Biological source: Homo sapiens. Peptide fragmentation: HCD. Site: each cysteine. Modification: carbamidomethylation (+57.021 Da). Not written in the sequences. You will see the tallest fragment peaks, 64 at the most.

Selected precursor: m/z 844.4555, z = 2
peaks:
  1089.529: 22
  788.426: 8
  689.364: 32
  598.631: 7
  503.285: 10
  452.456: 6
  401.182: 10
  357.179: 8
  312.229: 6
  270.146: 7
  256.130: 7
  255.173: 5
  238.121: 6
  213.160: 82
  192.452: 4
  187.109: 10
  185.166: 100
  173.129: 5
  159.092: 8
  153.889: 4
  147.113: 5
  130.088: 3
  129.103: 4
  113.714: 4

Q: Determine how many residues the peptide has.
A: A total of 14 residues.

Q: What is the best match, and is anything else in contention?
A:
1. IVVSSLDWVWNLEK: 0.99

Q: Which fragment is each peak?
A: a2+ at 185.166; b2+ at 213.160; y5+ at 689.364; internal VS at 187.109; internal DWV at 401.182; y4+ at 503.285; Imm-W at 159.092; y6+ at 788.426; internal NLE at 357.179; b3+ at 312.229; y1+ at 147.113; y1-H2O+ at 129.103; y1-NH3+ at 130.088

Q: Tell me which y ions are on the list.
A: y1, y4, y5 and y6.

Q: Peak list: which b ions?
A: b2 and b3.

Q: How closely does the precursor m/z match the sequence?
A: The expected m/z is 844.4563, making the error -1.0 ppm.